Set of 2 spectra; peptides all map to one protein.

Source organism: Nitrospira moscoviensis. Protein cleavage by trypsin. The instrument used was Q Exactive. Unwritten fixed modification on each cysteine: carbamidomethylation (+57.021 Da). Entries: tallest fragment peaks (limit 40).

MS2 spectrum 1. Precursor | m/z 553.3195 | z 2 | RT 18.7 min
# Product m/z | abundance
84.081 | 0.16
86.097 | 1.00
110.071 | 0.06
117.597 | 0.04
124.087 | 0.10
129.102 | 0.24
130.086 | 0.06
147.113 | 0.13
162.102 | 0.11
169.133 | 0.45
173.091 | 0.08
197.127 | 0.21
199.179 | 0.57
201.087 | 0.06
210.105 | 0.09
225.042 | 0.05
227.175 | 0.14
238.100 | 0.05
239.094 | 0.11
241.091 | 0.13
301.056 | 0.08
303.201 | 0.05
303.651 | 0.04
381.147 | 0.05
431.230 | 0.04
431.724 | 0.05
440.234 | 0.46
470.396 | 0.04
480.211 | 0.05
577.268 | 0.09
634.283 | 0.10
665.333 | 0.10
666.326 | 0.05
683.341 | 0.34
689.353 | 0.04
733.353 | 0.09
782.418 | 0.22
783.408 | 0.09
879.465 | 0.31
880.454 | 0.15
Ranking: {"ILPVENHGVK": "99%"}
Ions assigned: 84.08 is imm K-NH3, 86.10 is imm L/I, 110.07 is imm H, 129.10 is y1-H2O, 130.09 is y1-NH3, 147.11 is y1, 169.13 is internal PV-CO, 197.13 is internal PV, 199.18 is a2, 227.18 is b2, 303.20 is y3, 431.23 is y8-H2O²⁺, 431.72 is y8-NH3²⁺, 440.23 is y8²⁺, 577.27 is internal PVENH, 665.33 is y6-H2O, 666.33 is y6-NH3, 683.34 is y6, 782.42 is y7, 879.47 is y8

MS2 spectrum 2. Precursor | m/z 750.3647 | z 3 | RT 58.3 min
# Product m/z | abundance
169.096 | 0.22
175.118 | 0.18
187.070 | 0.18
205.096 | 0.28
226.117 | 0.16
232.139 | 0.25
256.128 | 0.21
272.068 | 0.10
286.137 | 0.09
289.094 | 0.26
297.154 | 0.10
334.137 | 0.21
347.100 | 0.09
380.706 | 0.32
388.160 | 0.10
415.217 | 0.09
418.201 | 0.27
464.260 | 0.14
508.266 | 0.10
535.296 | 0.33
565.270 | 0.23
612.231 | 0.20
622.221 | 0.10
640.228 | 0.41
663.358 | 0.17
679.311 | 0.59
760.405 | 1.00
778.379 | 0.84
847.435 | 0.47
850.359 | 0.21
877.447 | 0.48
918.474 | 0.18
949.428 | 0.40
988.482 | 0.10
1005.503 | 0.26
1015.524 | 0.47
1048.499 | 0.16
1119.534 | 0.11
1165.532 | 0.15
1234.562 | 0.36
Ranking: {"DGGDTGHPIVVADPASPQAAAFR": "99%"}
Ions assigned: 169.10 is internal PA, 175.12 is y1, 187.07 is internal AD, 226.12 is internal PQ, 256.13 is internal PAS, 286.14 is internal VAD, 297.15 is internal PQA, 380.71 is y7²⁺, 415.22 is y8-H2O²⁺, 464.26 is y4, 508.27 is y10²⁺, 535.30 is y5, 612.23 is a7, 622.22 is b7-H2O, 640.23 is b7, 663.36 is y6, 760.41 is y7, 847.44 is y8, 850.36 is b9, 918.47 is y9, 949.43 is b10, 1015.52 is y10, 1048.50 is b11, 1119.53 is b12, 1234.56 is b13

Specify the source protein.
Iron-sulfur cluster carrier protein (mrp, A0A0K2GD16).

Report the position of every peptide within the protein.
ILPVENHGVK (84-93), DGGDTGHPIVVADPASPQAAAFR (235-257).

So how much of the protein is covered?
A total of 33 of 290 residues (11%).